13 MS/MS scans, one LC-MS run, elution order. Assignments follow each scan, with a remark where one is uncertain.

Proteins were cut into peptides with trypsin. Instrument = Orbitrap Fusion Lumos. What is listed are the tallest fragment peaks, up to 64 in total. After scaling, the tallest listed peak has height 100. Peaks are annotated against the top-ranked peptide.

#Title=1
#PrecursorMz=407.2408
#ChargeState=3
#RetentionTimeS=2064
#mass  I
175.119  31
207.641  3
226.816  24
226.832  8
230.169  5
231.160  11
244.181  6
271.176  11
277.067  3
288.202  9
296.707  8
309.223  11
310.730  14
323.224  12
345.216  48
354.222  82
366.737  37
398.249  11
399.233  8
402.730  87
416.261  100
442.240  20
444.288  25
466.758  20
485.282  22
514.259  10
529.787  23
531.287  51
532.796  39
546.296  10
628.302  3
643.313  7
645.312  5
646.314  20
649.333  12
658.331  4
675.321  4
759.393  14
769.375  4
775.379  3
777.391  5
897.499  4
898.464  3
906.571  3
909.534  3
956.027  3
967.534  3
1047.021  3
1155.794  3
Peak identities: y1 = 175.119; b1^2 = 231.160; y2-NH3 = 271.176; y2 = 288.202; b3^2 = 345.216; y3-H2O = 398.249; y3-NH3 = 399.233; b4^2 = 402.730; y3 = 416.261; b5^2 = 466.758; y4-NH3 = 514.259; y4 = 531.287; y5-H2O = 628.302; y5 = 646.314; y6 = 759.393
Putative peptide: (tmtpro)-RIDN(deam)QLR
Reliability: 99%
Intensity explained: 51%

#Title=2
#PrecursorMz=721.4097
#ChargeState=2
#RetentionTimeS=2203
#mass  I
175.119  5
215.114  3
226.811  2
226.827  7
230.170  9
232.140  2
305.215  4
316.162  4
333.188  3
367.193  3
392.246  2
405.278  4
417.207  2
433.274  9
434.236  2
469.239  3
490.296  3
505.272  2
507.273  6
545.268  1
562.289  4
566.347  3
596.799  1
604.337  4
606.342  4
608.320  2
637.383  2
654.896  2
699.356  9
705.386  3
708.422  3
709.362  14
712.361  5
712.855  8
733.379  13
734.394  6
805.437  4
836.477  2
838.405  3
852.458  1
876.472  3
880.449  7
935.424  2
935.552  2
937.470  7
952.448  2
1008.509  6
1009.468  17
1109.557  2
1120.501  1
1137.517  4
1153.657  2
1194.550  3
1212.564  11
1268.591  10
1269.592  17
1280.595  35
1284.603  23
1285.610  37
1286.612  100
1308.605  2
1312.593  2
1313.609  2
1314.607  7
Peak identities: tag ion = 305.215; b1 = 392.246; b2 = 507.273; y2 = 566.347; b3 = 606.342; y3 = 637.383; b7^2 = 654.896; y4 = 708.422; b4 = 734.394; b5 = 805.437; y5 = 836.477; b6 = 876.472; y6 = 935.552
Putative peptide: (tmtpro)-SDVQAAK(tmtpro)D
Reliability: 90%
Intensity explained: 9%

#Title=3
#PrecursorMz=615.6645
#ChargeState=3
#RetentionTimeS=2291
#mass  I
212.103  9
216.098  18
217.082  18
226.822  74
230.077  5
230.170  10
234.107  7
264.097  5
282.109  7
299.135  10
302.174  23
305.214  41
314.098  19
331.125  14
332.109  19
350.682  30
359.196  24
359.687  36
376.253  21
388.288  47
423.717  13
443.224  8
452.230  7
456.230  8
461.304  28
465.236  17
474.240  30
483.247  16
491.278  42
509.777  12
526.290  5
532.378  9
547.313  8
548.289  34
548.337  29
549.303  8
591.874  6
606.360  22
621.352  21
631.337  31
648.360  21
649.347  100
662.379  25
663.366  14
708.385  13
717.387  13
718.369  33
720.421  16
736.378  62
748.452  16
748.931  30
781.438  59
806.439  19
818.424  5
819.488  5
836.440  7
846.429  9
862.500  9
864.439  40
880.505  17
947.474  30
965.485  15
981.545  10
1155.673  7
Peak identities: y2-H2O = 216.098; y2-NH3 = 217.082; DN internal = 230.077; y2 = 234.107; tag ion = 305.214; y3-H2O = 331.125; y3-NH3 = 332.109; b1 = 376.253; b2 = 491.278; VK(tmtpro) internal = 532.378; K(tmtpro)D internal = 548.337; a4 = 621.352; b4-H2O = 631.337; b4 = 649.347; K(tmtpro)DN internal = 662.379; a5 = 708.385; b5-H2O = 718.369; b5 = 736.378; TVK(tmtpro)D internal = 748.452; b9^2 = 748.931; y4 = 781.438; b10^2 = 806.439; a6 = 836.440; b6-H2O = 846.429; y5-H2O = 862.500; b6 = 864.439; y5 = 880.505; b7-H2O = 947.474; b7 = 965.485; y6 = 981.545
Putative peptide: (tmtpro)-AN(deam)GTSQTVK(tmtpro)DNT
Reliability: 99%
Intensity explained: 56%

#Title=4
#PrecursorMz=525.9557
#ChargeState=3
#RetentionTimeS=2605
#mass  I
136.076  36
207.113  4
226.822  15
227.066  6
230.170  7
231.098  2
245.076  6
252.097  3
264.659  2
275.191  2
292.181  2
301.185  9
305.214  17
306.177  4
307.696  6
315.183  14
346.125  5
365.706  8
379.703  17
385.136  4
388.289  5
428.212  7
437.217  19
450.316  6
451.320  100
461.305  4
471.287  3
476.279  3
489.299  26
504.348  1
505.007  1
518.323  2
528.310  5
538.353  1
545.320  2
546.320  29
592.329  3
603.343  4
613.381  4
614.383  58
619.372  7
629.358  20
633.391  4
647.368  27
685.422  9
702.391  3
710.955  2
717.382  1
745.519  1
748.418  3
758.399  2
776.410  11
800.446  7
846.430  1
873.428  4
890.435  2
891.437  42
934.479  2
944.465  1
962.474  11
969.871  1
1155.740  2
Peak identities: immonium Y = 136.076; ED-H2O internal = 227.066; TE internal = 231.098; ED internal = 245.076; tag ion = 305.214; y2^2 = 307.696; TED internal = 346.125; y1 = 451.320; a2 = 461.305; b2-H2O = 471.287; b2 = 489.299; a3 = 518.323; b3-H2O = 528.310; b3 = 546.320; y2 = 614.383; a4 = 619.372; b4-H2O = 629.358; b4 = 647.368; y3 = 685.422; a5 = 748.418; b5-H2O = 758.399; b5 = 776.410; y4 = 800.446; b6-H2O = 873.428; b6 = 891.437; a7 = 934.479; b7-H2O = 944.465; b7 = 962.474
Putative peptide: (tmtpro)-PSGTEDAYK(tmtpro)
Reliability: 99%
Intensity explained: 74%

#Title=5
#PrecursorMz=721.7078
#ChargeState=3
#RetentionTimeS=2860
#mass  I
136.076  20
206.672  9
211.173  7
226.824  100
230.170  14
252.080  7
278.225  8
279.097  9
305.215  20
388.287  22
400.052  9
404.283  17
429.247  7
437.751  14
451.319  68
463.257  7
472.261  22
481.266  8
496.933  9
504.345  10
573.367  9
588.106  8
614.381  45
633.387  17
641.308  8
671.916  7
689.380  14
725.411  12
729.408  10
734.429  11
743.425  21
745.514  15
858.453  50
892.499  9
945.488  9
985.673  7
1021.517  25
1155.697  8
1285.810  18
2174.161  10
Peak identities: immonium Y = 136.076; YD internal = 279.097; tag ion = 305.215; b6-H2O^2 = 437.751; y1 = 451.319; b7-H2O^2 = 481.266; b2 = 504.345; y2 = 614.381; b3 = 633.387; y3-H2O = 725.411; b4 = 734.429; y3 = 743.425; y4 = 858.453; b6 = 892.499; y5 = 1021.517
Putative peptide: K(tmtpro)AETGTSYYDEYK(tmtpro)
Reliability: 80%
Also possible: (tmtpro)-KAETGTSYYDEYK(tmtpro) 20%
The doubt is over which residue is modified.

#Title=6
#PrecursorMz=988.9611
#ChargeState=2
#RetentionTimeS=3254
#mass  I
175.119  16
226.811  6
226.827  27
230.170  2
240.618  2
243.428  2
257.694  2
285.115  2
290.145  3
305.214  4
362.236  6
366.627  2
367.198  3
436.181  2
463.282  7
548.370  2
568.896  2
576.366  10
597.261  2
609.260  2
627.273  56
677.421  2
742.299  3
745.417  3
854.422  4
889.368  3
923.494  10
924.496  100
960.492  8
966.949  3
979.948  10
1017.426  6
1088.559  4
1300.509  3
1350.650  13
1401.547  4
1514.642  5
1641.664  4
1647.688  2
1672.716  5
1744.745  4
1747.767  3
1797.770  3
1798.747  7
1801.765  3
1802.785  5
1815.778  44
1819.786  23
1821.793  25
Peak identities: y1 = 175.119; y2 = 290.145; tag ion = 305.214; b1 = 362.236; y3-NH3 = 436.181; b2 = 463.282; a3 = 548.370; b3 = 576.366; y5-H2O = 609.260; y5 = 627.273; b4 = 677.421; y6 = 742.299; y7 = 889.368; b7 = 960.492; precursor-H2O^2 = 979.948; y8 = 1017.426; b8 = 1088.559; y11 = 1300.509; b10 = 1350.650; y12 = 1401.547; y13 = 1514.642; b14 = 1802.785
Putative peptide: (tmtpro)-GTLTN(-nh3)GEQFDSSYDR
Reliability: 70%

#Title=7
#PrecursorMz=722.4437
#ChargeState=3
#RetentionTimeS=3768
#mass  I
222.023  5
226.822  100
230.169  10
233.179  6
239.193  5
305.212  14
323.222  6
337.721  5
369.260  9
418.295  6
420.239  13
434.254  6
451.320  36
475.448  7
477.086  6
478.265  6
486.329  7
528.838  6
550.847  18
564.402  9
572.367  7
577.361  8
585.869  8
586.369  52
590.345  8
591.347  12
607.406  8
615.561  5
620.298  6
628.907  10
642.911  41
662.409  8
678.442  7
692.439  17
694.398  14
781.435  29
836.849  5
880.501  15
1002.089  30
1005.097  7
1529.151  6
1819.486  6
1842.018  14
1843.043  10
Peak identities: tag ion = 305.212; b1^2 = 369.260; y1 = 451.320; b4^2 = 550.847; b5-H2O^2 = 577.361; b5^2 = 586.369; b6^2 = 642.911; b7^2 = 692.439; y4 = 694.398; y5 = 781.435; y6 = 880.501
Putative peptide: (tmtpro)-K(tmtpro)VYTAIVSGGEK(tmtpro) at M+1
Reliability: 99%
Intensity explained: 41%

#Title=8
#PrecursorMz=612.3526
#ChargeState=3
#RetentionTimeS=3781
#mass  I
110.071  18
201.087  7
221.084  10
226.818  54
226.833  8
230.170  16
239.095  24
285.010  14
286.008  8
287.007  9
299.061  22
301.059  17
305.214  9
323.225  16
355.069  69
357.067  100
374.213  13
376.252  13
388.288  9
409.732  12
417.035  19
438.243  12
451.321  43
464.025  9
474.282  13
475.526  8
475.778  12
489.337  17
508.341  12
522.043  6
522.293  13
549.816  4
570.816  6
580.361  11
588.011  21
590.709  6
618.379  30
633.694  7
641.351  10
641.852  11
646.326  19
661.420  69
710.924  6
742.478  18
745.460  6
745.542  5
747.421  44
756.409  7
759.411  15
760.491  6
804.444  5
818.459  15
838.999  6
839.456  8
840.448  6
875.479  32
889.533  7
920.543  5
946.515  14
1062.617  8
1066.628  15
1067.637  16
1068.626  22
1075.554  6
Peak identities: tag ion = 305.214; b1 = 376.252; y1 = 451.321; b2 = 489.337; b3 = 618.379; y3 = 661.420; y4-H2O = 742.478; b4 = 747.421; y4 = 760.491; b5 = 818.459; b6 = 875.479; y5 = 889.533; b7 = 946.515; b8 = 1075.554
Putative peptide: (tmtpro)-ALEEAGAEVE(-h2o)VK(tmtpro)
Reliability: 85%
Intensity explained: 30%

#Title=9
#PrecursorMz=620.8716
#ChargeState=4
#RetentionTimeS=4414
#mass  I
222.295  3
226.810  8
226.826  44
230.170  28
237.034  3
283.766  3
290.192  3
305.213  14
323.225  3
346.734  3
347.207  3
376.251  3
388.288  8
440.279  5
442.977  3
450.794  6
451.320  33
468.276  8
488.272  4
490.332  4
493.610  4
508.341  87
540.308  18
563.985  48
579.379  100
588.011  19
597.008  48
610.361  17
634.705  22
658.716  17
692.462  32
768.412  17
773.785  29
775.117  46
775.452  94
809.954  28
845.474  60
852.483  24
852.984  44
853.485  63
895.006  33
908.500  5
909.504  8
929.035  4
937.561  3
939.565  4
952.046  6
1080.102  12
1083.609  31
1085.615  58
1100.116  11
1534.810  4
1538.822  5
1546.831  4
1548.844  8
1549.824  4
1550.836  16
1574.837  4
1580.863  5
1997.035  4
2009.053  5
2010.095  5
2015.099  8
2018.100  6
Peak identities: y3^2 = 290.192; tag ion = 305.213; y4^2 = 346.734; a1 = 440.279; b2^2 = 450.794; y1 = 451.320; b1 = 468.276; y2-H2O = 490.332; y2 = 508.341; y3 = 579.379; y4 = 692.462; b8^2 = 809.954; b9^2 = 845.474; b10^2 = 895.006
Putative peptide: (tmtpro)-YK(tmtpro)QEQTPLAVIAGK(tmtpro) with a sodium ion in place of a proton (+21.982 Da) (unlocalised)
Reliability: 90%

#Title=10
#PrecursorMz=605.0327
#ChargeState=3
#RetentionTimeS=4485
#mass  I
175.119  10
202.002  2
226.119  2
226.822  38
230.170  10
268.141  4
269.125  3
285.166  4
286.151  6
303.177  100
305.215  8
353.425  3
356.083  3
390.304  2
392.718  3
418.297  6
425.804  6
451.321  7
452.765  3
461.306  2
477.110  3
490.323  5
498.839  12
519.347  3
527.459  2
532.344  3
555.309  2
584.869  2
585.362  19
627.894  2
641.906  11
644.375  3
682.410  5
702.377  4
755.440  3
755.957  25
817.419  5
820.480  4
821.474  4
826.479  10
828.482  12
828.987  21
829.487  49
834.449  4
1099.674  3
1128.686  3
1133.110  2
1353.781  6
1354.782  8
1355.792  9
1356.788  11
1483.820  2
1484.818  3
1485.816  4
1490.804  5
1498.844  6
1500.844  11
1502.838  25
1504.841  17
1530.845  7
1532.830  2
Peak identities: y1 = 175.119; y2-H2O = 285.166; y2-NH3 = 286.151; y2 = 303.177; tag ion = 305.215; a1 = 390.304; b1 = 418.297; b2^2 = 425.804; b3^2 = 490.323; b4^2 = 585.362; b5^2 = 641.906; y5 = 644.375; b7^2 = 755.957; y6-NH3 = 817.419; y6 = 834.449
Putative peptide: (tmtpro)-IK(tmtpro)EW(kyn)ILDQR
Reliability: 90%
Intensity explained: 38%

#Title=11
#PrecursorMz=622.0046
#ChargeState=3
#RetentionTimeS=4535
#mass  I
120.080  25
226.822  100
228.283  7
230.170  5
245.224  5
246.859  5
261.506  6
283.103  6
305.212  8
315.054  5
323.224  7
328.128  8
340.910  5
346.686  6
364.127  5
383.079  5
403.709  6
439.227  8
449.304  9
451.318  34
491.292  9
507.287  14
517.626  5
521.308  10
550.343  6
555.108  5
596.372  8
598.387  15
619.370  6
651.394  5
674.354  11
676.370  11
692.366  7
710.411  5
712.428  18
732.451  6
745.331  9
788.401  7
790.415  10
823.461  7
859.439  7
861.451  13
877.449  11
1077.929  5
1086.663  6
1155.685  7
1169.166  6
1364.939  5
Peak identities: immonium F = 120.080; tag ion = 305.212; y1 = 451.318; b1 = 507.287; y2 = 598.387; b3-H2O = 674.354; b3 = 692.366; y3 = 712.428; b4-H2O = 788.401; y4-NH3 = 823.461; b5-H2O = 859.439; b5 = 877.449
Putative peptide: (tmtpro)-W(ox)GQNAFQNFK(tmtpro)
Reliability: 75%

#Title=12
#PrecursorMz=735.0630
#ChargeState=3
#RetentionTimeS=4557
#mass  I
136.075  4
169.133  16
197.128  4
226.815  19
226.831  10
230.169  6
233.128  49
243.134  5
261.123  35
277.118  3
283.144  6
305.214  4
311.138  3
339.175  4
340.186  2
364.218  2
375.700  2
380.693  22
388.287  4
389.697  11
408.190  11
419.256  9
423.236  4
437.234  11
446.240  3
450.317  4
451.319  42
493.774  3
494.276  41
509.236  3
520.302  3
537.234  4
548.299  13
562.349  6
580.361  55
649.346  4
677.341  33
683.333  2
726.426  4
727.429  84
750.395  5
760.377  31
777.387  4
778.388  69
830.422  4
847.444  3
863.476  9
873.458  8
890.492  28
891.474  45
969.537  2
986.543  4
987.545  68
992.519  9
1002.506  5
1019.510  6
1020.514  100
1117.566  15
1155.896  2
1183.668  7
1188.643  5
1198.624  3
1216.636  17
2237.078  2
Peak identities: immonium Y = 136.075; PV-CO internal = 169.133; PV internal = 197.128; PY-CO internal = 233.128; LE internal = 243.134; PY internal = 261.123; FQ(deam) internal = 277.118; YF-CO internal = 283.144; tag ion = 305.214; YF internal = 311.138; LEP internal = 340.186; y3^2 = 364.218; PYF internal = 408.190; b1 = 419.256; y4-NH3^2 = 437.234; y1 = 451.319; y5^2 = 494.276; a2 = 520.302; PYFQ(deam) internal = 537.234; b2 = 548.299; y2-H2O = 562.349; y2 = 580.361; a3 = 649.346; b3 = 677.341; y3 = 727.429; a4 = 750.395; b4-H2O = 760.377; b4 = 778.388; a5 = 863.476; b5-H2O = 873.458; y4 = 890.492; b5 = 891.474; y5 = 987.545; a6 = 992.519; b6-H2O = 1002.506; b6 = 1020.514; b7 = 1117.566; y7 = 1183.668; a8 = 1188.643; b8-H2O = 1198.624; b8 = 1216.636
Putative peptide: (tmtpro)-NEETLEPVPYFQ(deam)K(tmtpro)
Reliability: 99%
Intensity explained: 87%

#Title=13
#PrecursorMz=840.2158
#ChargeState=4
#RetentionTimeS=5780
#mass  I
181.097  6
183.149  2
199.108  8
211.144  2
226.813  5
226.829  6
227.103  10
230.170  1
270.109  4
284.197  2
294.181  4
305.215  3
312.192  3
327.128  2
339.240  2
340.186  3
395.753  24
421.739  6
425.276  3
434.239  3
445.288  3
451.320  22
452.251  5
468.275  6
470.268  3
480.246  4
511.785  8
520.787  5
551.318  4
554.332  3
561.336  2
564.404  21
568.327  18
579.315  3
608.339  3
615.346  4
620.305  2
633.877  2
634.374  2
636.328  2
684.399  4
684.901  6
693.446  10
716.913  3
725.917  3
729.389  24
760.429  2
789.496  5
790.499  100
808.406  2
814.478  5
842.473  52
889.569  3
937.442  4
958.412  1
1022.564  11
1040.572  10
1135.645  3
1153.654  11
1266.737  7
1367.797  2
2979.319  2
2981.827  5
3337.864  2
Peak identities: PT-H2O internal = 181.097; LP-CO internal = 183.149; PT internal = 199.108; LP internal = 211.144; PE internal = 227.103; GPN(deam) internal = 270.109; LPT-H2O internal = 294.181; tag ion = 305.215; LPT internal = 312.192; GPN(deam)G internal = 327.128; PEL internal = 340.186; y4^2 = 395.753; LPTI internal = 425.276; y5^2 = 445.288; y1 = 451.320; b1 = 468.275; PN(deam)GPL internal = 480.246; y2 = 564.404; PN(deam)GPLV internal = 579.315; b2 = 615.346; y10^2 = 684.901; y3 = 693.446; b3 = 729.389; y4 = 790.499; a4 = 814.478; b4 = 842.473; y5 = 889.569; b6-H2O = 1022.564; b6 = 1040.572; b7-H2O = 1135.645; b7 = 1153.654; b8 = 1266.737; b9 = 1367.797
Putative peptide: (tmtpro)-YFNLPTILTTSFETGPN(deam)GPLVPELK(tmtpro)
Reliability: 90%
Intensity explained: 76%